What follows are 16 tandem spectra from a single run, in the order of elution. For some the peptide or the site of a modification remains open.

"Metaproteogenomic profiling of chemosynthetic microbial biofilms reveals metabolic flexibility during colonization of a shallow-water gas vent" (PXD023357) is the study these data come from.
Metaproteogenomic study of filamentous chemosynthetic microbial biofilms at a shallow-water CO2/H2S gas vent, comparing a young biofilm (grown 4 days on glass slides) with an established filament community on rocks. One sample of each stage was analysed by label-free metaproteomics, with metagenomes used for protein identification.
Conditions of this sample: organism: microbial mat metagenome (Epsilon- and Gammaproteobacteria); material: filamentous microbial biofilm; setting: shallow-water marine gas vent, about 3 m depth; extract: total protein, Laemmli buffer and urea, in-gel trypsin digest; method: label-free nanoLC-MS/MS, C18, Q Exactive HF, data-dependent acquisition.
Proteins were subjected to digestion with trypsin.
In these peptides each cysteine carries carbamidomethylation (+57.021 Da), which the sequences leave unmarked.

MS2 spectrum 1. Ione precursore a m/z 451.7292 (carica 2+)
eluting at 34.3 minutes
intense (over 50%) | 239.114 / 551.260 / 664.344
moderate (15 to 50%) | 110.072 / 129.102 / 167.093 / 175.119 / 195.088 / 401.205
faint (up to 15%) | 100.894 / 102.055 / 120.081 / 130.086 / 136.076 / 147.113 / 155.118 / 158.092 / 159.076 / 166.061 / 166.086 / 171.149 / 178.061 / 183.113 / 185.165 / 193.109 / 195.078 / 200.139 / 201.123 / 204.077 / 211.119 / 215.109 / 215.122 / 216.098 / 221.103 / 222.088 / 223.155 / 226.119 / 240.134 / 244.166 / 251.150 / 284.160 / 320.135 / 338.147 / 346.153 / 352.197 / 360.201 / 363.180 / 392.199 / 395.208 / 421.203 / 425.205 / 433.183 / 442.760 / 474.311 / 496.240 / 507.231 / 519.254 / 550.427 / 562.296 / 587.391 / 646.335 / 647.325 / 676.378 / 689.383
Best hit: THLTSMGR [95%]
PTMs: none; Share of listed intensity explained: 57%; Bonds covered: 5 of 7
Fragment ions: y(6)+ at 664.344; b(2)+ at 239.114; y(5)+ at 551.260; Imm-H at 110.072; y(1)+ at 175.119; y(7)++ at 401.205; b(3)+ at 352.197; a(2)+ at 211.119; y(6)-H2O+ at 646.335; b(2)-H2O+ at 221.103; y(7)-H2O++ at 392.199; int. HL-CO at 223.155; y(1)-NH3+ at 158.092; int. HL at 251.150; y(3)-NH3+ at 346.153; y(4)-NH3+ at 433.183; y(3)+ at 363.180

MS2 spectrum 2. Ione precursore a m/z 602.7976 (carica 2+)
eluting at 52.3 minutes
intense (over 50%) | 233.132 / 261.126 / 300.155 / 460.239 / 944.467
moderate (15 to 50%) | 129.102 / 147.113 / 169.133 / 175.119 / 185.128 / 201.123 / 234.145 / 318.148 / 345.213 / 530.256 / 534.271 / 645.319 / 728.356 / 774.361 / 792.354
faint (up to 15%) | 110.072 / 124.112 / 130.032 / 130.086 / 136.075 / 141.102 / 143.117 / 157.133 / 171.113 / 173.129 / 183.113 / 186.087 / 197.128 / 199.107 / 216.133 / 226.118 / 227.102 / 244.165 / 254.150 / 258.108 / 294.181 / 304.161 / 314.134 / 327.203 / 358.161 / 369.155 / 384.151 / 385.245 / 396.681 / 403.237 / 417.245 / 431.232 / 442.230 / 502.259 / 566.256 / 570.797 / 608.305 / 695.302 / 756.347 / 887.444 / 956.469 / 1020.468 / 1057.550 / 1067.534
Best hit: LADLPESGQM[Oxidation]K [99%]
PTMs: oxidation on M10; Share of listed intensity explained: 26%; Bonds covered: 6 of 10
Fragment ions: b(3)+ at 300.155; y(7)+ at 792.354; y(7)-CH4SO+ at 728.356; y(1)-H2O+ at 129.102; y(1)+ at 147.113; b(2)+ at 185.128; a(2)+ at 157.133; y(7)++ at 396.681; int. PES at 314.134; y(1)-NH3+ at 130.086; y(5)+ at 566.256; parent-CH4SO++ at 570.797; y(9)+ at 1020.468; y(5)-CH4SO+ at 502.259; y(9)-CH4SO+ at 956.469; y(6)+ at 695.302

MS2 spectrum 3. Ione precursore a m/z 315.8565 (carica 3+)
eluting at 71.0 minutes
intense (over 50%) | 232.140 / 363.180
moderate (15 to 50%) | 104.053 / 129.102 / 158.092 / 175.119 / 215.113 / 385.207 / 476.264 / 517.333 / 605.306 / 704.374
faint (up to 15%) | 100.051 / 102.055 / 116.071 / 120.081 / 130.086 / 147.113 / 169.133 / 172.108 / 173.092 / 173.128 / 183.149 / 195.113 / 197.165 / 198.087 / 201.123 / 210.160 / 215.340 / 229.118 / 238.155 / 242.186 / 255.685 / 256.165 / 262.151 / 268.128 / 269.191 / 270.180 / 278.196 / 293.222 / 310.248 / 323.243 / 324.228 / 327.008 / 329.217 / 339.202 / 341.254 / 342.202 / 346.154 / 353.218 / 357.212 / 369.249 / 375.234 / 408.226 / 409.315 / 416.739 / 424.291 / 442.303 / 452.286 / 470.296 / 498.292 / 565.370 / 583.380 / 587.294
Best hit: LKVELMGR [99%]
PTMs: none; Share of listed intensity explained: 65%; Bonds covered: 7 of 7
Fragment ions: y(3)+ at 363.180; y(2)+ at 232.140; y(1)+ at 175.119; y(2)-NH3+ at 215.113; y(1)-NH3+ at 158.092; y(4)+ at 476.264; y(5)+ at 605.306; Imm-M at 104.053; y(6)+ at 704.374; b(2)+ at 242.186; b(4)+ at 470.296; int. VE at 229.118; int. VE-CO at 201.123; y(3)-NH3+ at 346.154; b(3)+ at 341.254; y(5)-H2O+ at 587.294; int. KVE at 357.212; int. VEL at 342.202; Imm-E at 102.055; b(5)+ at 583.380; y(7)++ at 416.739; b(4)-H2O+ at 452.286; a(4)+ at 442.303; int. KVE-H2O at 339.202; b(3)-NH3+ at 324.228; b(3)-H2O+ at 323.243; y(7)-NH3++ at 408.226; b(5)-H2O+ at 565.370

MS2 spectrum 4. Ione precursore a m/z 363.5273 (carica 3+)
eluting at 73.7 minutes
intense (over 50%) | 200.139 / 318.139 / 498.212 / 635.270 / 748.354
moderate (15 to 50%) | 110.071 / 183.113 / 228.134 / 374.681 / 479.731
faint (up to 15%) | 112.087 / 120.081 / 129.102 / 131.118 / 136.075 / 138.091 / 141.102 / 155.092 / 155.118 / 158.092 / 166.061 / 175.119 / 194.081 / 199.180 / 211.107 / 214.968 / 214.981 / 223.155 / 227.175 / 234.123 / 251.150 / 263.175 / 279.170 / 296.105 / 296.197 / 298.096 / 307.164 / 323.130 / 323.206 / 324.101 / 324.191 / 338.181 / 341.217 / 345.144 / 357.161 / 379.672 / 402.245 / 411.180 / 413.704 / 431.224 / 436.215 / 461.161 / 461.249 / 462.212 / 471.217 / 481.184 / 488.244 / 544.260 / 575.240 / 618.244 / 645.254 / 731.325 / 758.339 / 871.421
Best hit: LNLIHCYR [99%]
PTMs: only the fixed ones; Share of listed intensity explained: 79%; Bonds covered: 7 of 7
Fragment ions: y(4)+ at 635.270; y(4)++ at 318.139; y(3)+ at 498.212; a(2)+ at 200.139; y(5)+ at 748.354; Imm-H at 110.071; b(2)+ at 228.134; y(5)++ at 374.681; y(7)-NH3++ at 479.731; y(1)+ at 175.119; b(2)-NH3+ at 211.107; y(2)+ at 338.181; int. LI-CO at 199.180; y(7)++ at 488.244; int. HC at 298.096; y(6)++ at 431.224; int. IH at 251.150; b(3)+ at 341.217; y(4)-NH3+ at 618.244; y(3)-NH3+ at 481.184; int. CY-CO at 296.105; int. IH-CO at 223.155; Imm-Y at 136.075; y(1)-NH3+ at 158.092; int. IHC at 411.180; y(5)-NH3+ at 731.325; int. LI at 227.175; int. CY at 324.101; b(3)-NH3+ at 324.191; b(3)-H2O+ at 323.206; int. HCY at 461.161; Imm-R-NH3 at 112.087

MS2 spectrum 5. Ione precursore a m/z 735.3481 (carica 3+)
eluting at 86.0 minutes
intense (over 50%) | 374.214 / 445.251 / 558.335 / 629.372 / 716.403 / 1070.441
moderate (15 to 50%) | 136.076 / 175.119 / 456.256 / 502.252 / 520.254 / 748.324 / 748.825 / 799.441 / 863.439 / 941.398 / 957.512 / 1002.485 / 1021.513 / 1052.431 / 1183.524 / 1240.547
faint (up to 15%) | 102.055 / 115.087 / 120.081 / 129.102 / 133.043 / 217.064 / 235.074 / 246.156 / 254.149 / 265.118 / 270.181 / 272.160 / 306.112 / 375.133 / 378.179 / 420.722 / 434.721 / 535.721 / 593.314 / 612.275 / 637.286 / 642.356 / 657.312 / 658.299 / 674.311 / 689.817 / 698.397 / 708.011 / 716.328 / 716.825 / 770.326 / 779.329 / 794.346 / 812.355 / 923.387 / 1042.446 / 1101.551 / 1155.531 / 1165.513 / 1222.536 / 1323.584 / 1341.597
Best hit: EYYRAEEELGTM[Oxidation]SAIAGAAR [99%]
PTMs: oxidation on M12; Share of listed intensity explained: 79%; Bonds covered: 14 of 19
Fragment ions: y(5)+ at 445.251; y(8)+ at 716.403; y(6)+ at 558.335; b(8)+ at 1070.441; y(4)+ at 374.214; y(7)+ at 629.372; b(9)+ at 1183.524; b(10)+ at 1240.547; y(9)+ at 863.439; int. YRAE at 520.254; y(1)+ at 175.119; b(7)+ at 941.398; y(9)-CH4SO+ at 799.441; b(8)-H2O+ at 1052.431; Imm-Y at 136.076; y(11)-H2O++ at 502.252; y(11)-CH4SO+ at 957.512; y(11)+ at 1021.513; b(6)+ at 812.355; b(7)-H2O+ at 923.387; a(2)+ at 265.118; b(11)-H2O+ at 1323.584; int. LGT-H2O at 254.149; a(1)+ at 102.055; a(9)+ at 1155.531; a(8)+ at 1042.446; b(6)-H2O+ at 794.346; b(11)+ at 1341.597; b(9)-H2O+ at 1165.513; int. M[Oxidation]S-H2O at 217.064; int. M[Oxidation]S at 235.074; b(13)-H2O++ at 779.329; b(8)++ at 535.721; y(8)-H2O+ at 698.397; b(4)+ at 612.275; y(2)+ at 246.156; int. GTM[Oxidation] at 306.112; b(10)-H2O+ at 1222.536; int. LGT at 272.160

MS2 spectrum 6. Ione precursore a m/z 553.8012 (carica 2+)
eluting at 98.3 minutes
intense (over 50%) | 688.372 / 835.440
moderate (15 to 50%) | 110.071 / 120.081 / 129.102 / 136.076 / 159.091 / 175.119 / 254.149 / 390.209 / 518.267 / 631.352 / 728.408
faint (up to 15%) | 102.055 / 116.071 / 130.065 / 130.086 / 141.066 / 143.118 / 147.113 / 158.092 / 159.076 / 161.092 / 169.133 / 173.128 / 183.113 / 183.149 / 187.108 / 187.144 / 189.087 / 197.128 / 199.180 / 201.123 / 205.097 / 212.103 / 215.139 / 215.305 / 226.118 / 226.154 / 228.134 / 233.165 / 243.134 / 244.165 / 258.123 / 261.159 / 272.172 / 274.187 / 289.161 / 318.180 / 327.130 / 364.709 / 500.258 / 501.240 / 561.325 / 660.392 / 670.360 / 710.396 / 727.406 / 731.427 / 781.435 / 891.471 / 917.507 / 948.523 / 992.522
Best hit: GTIFGLQTGGR [99%]
PTMs: none; Share of listed intensity explained: 55%; Bonds covered: 8 of 10
Fragment ions: y(7)+ at 688.372; y(8)+ at 835.440; b(3)-H2O+ at 254.149; Imm-F at 120.081; y(1)+ at 175.119; y(5)+ at 518.267; y(4)+ at 390.209; y(6)+ at 631.352; int. IF-CO at 233.165; int. TI-CO at 187.144; int. TI-H2O at 197.128; y(1)-NH3+ at 158.092; int. TI at 215.139; y(9)+ at 948.523; b(2)-H2O+ at 141.066; y(3)+ at 289.161; int. IFG at 318.180; a(3)+ at 244.165; int. IF at 261.159; y(5)-NH3+ at 501.240; int. FG at 205.097; y(7)-H2O+ at 670.360; b(2)+ at 159.076; y(5)-H2O+ at 500.258

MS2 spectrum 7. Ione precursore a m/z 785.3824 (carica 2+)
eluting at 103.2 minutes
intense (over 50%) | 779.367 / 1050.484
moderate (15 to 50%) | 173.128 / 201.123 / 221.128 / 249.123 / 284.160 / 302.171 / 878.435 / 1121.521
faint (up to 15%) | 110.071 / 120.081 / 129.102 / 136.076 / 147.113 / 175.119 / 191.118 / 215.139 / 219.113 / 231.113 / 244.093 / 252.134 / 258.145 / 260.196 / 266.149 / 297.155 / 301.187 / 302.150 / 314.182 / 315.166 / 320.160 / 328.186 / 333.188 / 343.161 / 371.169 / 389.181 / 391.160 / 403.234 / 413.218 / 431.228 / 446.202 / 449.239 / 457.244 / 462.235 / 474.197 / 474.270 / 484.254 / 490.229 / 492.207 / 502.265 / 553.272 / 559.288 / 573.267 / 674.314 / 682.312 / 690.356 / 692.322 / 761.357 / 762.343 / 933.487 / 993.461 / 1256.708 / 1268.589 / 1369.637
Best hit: SLTFAGDVPEGYSAR [99%]
PTMs: none; Share of listed intensity explained: 87%; Bonds covered: 11 of 14
Fragment ions: y(7)+ at 779.367; y(10)+ at 1050.484; y(11)+ at 1121.521; y(8)+ at 878.435; a(2)+ at 173.128; b(3)-H2O+ at 284.160; b(2)+ at 201.123; int. TF-CO at 221.128; int. TF at 249.123; b(3)+ at 302.171; y(12)+ at 1268.589; y(5)+ at 553.272; y(9)+ at 993.461; b(4)-H2O+ at 431.228; Imm-F at 120.081; y(13)+ at 1369.637; y(1)+ at 175.119; Imm-Y at 136.076; int. FAGD at 391.160; int. TFA at 320.160; y(3)+ at 333.188; b(5)-H2O+ at 502.265; int. AGD at 244.093; y(7)-NH3+ at 762.343; y(6)+ at 682.312; int. FA at 219.113; b(4)+ at 449.239; y(7)-H2O+ at 761.357; b(7)-H2O+ at 674.314; int. TF-H2O at 231.113; b(7)+ at 692.322; int. FA-CO at 191.118; int. TFA-H2O at 302.150; b(6)-H2O+ at 559.288; int. LT at 215.139; int. AGDV at 343.161

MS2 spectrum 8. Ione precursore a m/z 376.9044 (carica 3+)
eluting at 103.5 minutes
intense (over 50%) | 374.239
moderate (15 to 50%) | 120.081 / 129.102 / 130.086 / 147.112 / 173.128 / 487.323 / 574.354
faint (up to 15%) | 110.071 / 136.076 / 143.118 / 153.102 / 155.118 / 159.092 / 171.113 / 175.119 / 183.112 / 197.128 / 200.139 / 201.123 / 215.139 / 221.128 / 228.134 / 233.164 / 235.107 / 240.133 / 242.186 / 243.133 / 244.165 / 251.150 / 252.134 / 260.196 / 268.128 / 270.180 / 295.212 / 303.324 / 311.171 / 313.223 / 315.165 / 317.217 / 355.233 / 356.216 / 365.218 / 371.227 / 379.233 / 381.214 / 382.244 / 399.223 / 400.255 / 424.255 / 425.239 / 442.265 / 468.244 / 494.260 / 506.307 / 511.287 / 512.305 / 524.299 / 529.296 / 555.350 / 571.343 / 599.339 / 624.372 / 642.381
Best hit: AKLELSLGGIK [99%]
PTMs: none; Share of listed intensity explained: 71%; Bonds covered: 9 of 10
Fragment ions: y(4)+ at 374.239; y(1)-H2O+ at 129.102; y(1)+ at 147.112; y(5)+ at 487.323; y(6)+ at 574.354; y(1)-NH3+ at 130.086; int. LS-CO at 173.128; y(2)+ at 260.196; b(4)+ at 442.265; int. LE at 243.133; b(3)+ at 313.223; b(2)+ at 200.139; y(3)+ at 317.217; int. LGG at 228.134; b(6)+ at 642.381; b(3)-H2O+ at 295.212; int. LG-CO at 143.118; b(6)-H2O+ at 624.372; int. LS at 201.123; b(5)+ at 555.350; int. SLGG at 315.165; int. LE-CO at 215.139; y(5)++ at 244.165; b(4)-H2O+ at 424.255; int. LG at 171.113; b(2)-NH3+ at 183.112; parent-NH3+++ at 371.227; int. LEL at 356.216; y(2)-H2O+ at 242.186; b(4)-NH3+ at 425.239

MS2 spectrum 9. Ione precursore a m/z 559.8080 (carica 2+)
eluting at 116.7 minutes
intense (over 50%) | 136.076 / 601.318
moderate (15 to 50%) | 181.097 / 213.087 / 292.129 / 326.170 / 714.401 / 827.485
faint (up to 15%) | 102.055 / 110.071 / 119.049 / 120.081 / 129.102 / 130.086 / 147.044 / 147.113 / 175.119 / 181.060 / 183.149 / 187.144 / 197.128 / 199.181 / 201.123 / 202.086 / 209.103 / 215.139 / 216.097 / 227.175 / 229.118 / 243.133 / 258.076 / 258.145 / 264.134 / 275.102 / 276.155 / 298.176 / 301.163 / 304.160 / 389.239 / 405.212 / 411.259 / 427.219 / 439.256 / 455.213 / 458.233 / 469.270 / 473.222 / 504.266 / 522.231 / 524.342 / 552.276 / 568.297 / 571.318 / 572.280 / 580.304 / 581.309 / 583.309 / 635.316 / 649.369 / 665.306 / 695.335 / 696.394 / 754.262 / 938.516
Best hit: YQLLPDIEK [99%]
PTMs: none; Share of listed intensity explained: 75%; Bonds covered: 7 of 8
Fragment ions: Imm-Y at 136.076; y(5)+ at 601.318; b(2)+ at 292.129; y(7)+ at 827.485; y(6)+ at 714.401; int. LPD at 326.170; int. PD at 213.087; int. PDIE at 455.213; y(3)+ at 389.239; b(2)-NH3+ at 275.102; b(3)+ at 405.212; y(8)-NH3+ at 938.516; y(1)-H2O+ at 129.102; y(1)+ at 147.113; y(1)-NH3+ at 130.086; y(2)+ at 276.155; y(8)-H2O++ at 469.270; y(5)-H2O+ at 583.309; y(4)+ at 504.266; int. LLPD at 439.256; y(2)-H2O+ at 258.145; int. IE-CO at 215.139; int. LL at 227.175; int. DI-CO at 201.123; y(5)++ at 301.163; int. LL-CO at 199.181; int. IE at 243.133; a(2)+ at 264.134; Imm-E at 102.055; int. DI at 229.118; y(6)-H2O+ at 696.394

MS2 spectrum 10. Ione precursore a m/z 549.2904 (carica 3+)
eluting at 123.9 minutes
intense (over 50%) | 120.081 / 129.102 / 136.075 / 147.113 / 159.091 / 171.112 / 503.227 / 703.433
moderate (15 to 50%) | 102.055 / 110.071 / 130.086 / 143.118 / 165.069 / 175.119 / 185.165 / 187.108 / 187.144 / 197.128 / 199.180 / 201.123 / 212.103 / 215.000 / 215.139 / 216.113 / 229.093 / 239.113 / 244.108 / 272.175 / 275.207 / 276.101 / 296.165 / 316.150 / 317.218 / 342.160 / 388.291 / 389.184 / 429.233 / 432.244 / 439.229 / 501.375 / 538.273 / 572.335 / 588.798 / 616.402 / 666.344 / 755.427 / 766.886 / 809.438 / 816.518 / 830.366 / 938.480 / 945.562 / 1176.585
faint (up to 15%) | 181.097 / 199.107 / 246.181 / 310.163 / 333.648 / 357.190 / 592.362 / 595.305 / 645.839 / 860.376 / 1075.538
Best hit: LGWITHETYLDAVK [99%]
PTMs: none; Share of listed intensity explained: 39%; Bonds covered: 10 of 13
Fragment ions: y(1)-H2O+ at 129.102; y(1)+ at 147.113; Imm-W at 159.091; b(2)+ at 171.112; Imm-Y at 136.075; Imm-H at 110.071; y(1)-NH3+ at 130.086; y(9)++ at 538.273; y(10)++ at 588.798; a(2)+ at 143.118; y(7)+ at 809.438; y(3)+ at 317.218; y(10)+ at 1176.585; y(4)+ at 432.244; y(13)++ at 766.886; Imm-E at 102.055; y(9)+ at 1075.538; b(3)+ at 357.190; y(2)+ at 246.181
Likely also present: M[Oxidation]QLNPTEISDLIKK, charge 3, m/z 549.30; its peaks: y(2)+ at 275.207; b(2)+ at 276.101; y(3)+ at 388.291; b(3)+ at 389.184; y(4)+ at 501.375; b(4)+ at 503.227; y(5)+ at 616.402; y(6)+ at 703.433; y(7)+ at 816.518; b(7)+ at 830.366; y(8)+ at 945.562

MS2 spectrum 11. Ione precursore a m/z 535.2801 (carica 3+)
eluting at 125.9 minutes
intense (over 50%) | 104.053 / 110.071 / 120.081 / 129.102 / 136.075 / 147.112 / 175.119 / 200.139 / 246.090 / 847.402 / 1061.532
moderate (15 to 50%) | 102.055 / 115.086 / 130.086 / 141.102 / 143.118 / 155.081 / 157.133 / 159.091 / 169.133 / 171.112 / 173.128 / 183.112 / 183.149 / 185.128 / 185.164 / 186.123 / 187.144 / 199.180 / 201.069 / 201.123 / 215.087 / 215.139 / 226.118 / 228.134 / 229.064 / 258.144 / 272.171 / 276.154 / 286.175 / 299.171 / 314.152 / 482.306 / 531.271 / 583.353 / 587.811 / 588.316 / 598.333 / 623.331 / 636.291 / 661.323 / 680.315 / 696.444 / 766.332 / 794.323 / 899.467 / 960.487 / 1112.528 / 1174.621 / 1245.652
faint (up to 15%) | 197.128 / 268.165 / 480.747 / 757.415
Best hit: MNIALTIWNRDEK [99%]
PTMs: none; Share of listed intensity explained: 43%; Bonds covered: 9 of 12
Fragment ions: y(6)+ at 847.402; Imm-M at 104.053; y(1)-H2O+ at 129.102; b(2)+ at 246.090; y(8)+ at 1061.532; y(1)+ at 147.112; y(1)-NH3+ at 130.086; y(2)-H2O+ at 258.144; y(7)+ at 960.487; Imm-W at 159.091; y(5)+ at 661.323; y(10)++ at 623.331; y(8)++ at 531.271; y(10)+ at 1245.652; y(2)+ at 276.154; b(2)-NH3+ at 229.064; y(9)++ isotope at 588.316; y(9)+ at 1174.621; y(9)++ at 587.811; int. ALT at 286.175; int. NIA at 299.171; Imm-E at 102.055; int. ALT-H2O at 268.165; y(7)++ at 480.747

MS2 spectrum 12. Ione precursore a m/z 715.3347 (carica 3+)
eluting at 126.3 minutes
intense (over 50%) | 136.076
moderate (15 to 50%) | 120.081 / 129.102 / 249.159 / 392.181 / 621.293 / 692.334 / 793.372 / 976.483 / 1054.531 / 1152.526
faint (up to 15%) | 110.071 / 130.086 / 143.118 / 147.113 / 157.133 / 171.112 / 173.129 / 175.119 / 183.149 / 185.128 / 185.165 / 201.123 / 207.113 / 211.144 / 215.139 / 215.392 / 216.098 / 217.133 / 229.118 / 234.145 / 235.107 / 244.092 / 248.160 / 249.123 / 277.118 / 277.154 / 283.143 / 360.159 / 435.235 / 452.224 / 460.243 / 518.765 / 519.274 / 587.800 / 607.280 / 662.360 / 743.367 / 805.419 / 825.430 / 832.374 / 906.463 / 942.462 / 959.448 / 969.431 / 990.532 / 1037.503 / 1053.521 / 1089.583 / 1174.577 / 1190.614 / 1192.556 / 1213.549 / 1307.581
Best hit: VAYFNELDSYAQSHGLDSK [99%]
PTMs: none; Share of listed intensity explained: 34%; Bonds covered: 9 of 18
Fragment ions: Imm-Y at 136.076; Imm-F at 120.081; y(1)-H2O+ at 129.102; y(2)+ at 234.145; y(1)+ at 147.113; b(2)+ at 171.112; a(2)+ at 143.118; y(9)+ at 942.462; y(12)+ at 1307.581; Imm-H at 110.071; y(11)+ at 1192.556; y(15)++ at 832.374; y(7)+ at 743.367; y(5)+ at 519.274; y(1)-NH3+ at 130.086

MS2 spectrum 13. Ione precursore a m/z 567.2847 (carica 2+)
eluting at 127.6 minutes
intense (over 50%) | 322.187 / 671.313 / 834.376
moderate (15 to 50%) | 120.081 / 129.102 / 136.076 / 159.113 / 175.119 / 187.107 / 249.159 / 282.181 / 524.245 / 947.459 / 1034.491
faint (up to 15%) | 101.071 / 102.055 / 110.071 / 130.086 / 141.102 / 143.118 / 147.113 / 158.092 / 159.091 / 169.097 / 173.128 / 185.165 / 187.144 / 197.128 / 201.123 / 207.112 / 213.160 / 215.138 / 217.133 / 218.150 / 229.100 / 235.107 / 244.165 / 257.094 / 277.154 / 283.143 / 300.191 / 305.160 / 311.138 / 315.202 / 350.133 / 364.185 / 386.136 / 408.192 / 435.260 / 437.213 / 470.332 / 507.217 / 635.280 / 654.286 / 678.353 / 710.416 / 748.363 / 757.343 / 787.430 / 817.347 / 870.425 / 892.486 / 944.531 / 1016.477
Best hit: VSLYFSDFR [99%]
PTMs: none; Share of listed intensity explained: 76%; Bonds covered: 8 of 8
Fragment ions: y(2)+ at 322.187; y(6)+ at 834.376; y(5)+ at 671.313; Imm-Y at 136.076; y(8)+ at 1034.491; b(3)-H2O+ at 282.181; y(7)+ at 947.459; Imm-F at 120.081; int. LY-CO at 249.159; y(4)+ at 524.245; b(2)+ at 187.107; a(2)+ at 159.113; y(1)+ at 175.119; int. SL-CO at 173.128; int. SL at 201.123; int. LY at 277.154; b(2)-H2O+ at 169.097; y(3)+ at 437.213; int. YF-CO at 283.143; int. SLY at 364.185; y(2)-NH3+ at 305.160; y(1)-NH3+ at 158.092; int. FS-CO at 207.112; int. FS at 235.107; y(8)-H2O+ at 1016.477; y(6)-NH3+ at 817.347; y(5)-NH3+ at 654.286; int. FSD at 350.133; b(3)+ at 300.191; int. YF at 311.138; y(4)-NH3+ at 507.217

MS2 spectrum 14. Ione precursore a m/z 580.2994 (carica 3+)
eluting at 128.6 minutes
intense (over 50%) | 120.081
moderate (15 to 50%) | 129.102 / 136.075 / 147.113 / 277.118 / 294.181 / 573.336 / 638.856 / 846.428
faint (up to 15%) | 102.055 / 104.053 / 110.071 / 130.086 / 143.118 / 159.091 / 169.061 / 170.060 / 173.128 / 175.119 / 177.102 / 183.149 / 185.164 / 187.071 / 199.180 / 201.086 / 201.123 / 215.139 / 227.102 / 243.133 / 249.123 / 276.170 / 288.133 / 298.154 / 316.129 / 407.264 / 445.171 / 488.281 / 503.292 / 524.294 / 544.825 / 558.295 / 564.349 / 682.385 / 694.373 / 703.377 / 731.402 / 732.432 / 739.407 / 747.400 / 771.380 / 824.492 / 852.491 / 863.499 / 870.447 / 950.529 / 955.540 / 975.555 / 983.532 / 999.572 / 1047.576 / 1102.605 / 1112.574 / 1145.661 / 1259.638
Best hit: EGFEMGISRPEVIFK [99%]
PTMs: none; Share of listed intensity explained: 62%; Bonds covered: 10 of 14
Fragment ions: Imm-F at 120.081; y(10)++ at 573.336; y(1)-H2O+ at 129.102; y(2)+ at 294.181; y(1)+ at 147.113; y(11)++ at 638.856; int. FE at 277.118; y(12)++ at 703.377; a(1)+ at 102.055; y(12)-H2O++ at 694.373; y(1)-NH3+ at 130.086; b(4)-H2O+ at 445.171; b(3)-H2O+ at 316.129; y(8)++ at 488.281; b(2)-H2O+ at 169.061; b(2)+ at 187.071; int. FE-CO at 249.123; y(2)-H2O+ at 276.170; y(9)++ at 544.825; int. IS at 201.123; y(6)+ at 732.432; y(8)+ at 975.555; int. IS-CO at 173.128; y(3)+ at 407.264; y(10)+ at 1145.661; int. PE at 227.102; Imm-M at 104.053

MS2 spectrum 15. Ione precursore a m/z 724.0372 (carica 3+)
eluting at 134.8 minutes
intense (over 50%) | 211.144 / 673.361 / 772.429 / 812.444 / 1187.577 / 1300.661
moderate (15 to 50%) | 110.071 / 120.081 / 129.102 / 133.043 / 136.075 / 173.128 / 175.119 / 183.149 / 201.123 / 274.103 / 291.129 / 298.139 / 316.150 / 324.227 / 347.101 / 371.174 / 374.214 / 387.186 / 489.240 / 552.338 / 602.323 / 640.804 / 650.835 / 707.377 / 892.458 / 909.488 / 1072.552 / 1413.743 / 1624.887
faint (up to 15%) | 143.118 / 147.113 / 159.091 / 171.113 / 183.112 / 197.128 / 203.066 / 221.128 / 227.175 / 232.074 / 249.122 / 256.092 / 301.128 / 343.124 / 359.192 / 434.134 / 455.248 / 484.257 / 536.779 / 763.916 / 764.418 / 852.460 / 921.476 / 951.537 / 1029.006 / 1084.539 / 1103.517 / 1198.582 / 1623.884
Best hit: ISDACPLILDYHVALDQAR [99%]
PTMs: only the fixed ones; Share of listed intensity explained: 85%; Bonds covered: 17 of 18
Fragment ions: y(14)++ at 812.444; y(6)+ at 673.361; y(11)+ at 1300.661; int. PL at 211.144; y(7)+ at 772.429; y(10)+ at 1187.577; y(8)+ at 909.488; Imm-Y at 136.075; y(3)+ at 374.214; y(9)+ at 1072.552; b(3)+ at 316.150; b(2)+ at 201.123; a(2)+ at 173.128; int. PLI at 324.227; Imm-C(cam) at 133.043; int. PL-CO at 183.149; int. CPL at 371.174; y(12)++ at 707.377; y(1)+ at 175.119; y(12)+ at 1413.743; y(11)++ at 650.835; int. SDA at 274.103; int. PLILD at 552.338; y(5)+ at 602.323; b(3)-H2O+ at 298.139; b(4)+ at 387.186; y(4)+ at 489.240; int. DAC at 347.101; Imm-H at 110.071; y(14)+ isotope at 1624.887; y(15)++ at 892.458; int. SDAC at 434.134; y(9)++ at 536.779; y(14)+ at 1623.884; int. AC at 232.074; int. SD at 203.066; int. VA-CO at 143.118; y(18)++ at 1029.006; a(4)+ at 359.192; int. YH at 301.128; int. VA at 171.113; y(13)++ isotope at 764.418; y(8)++ at 455.248; y(13)++ at 763.916; int. CPLI at 484.257; int. LI at 227.175; b(2)-H2O+ at 183.112; int. SDA-H2O at 256.092

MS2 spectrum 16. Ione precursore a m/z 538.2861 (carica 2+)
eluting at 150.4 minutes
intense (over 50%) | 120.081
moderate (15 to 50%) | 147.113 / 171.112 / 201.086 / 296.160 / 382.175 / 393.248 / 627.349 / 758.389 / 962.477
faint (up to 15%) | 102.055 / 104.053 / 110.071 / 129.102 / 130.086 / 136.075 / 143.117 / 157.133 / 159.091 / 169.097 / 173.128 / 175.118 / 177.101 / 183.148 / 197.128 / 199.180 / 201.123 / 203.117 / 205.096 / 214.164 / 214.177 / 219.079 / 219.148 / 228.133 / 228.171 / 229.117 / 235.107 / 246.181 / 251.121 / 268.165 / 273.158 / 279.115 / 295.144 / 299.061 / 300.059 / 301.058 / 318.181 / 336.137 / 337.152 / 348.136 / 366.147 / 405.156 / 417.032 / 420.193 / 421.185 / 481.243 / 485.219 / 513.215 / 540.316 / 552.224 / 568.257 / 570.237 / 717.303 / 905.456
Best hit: IGFMSFFVK [50%] or LGFMSFFVK [50%]
Fragment ions for the leading candidate: Imm-F at 120.081; y(8)+ at 962.477; y(5)+ at 627.349; y(6)+ at 758.389; y(3)+ at 393.248; y(1)+ at 147.113; b(2)+ at 171.112; int. SFF at 382.175; y(1)-H2O+ at 129.102; y(7)+ at 905.456; y(2)+ at 246.181; int. FM-CO at 251.121; int. FMS-H2O at 348.136; y(1)-NH3+ at 130.086; int. FMS at 366.147; a(2)+ at 143.117; b(3)+ at 318.181; int. SF at 235.107; y(4)+ at 540.316; int. FF at 295.144; int. GF-CO at 177.101; int. FMSF at 513.215; int. GFM at 336.137; Imm-M at 104.053; int. SFFV at 481.243; y(2)-H2O+ at 228.171; int. FM at 279.115; int. GF at 205.096; int. MS at 219.079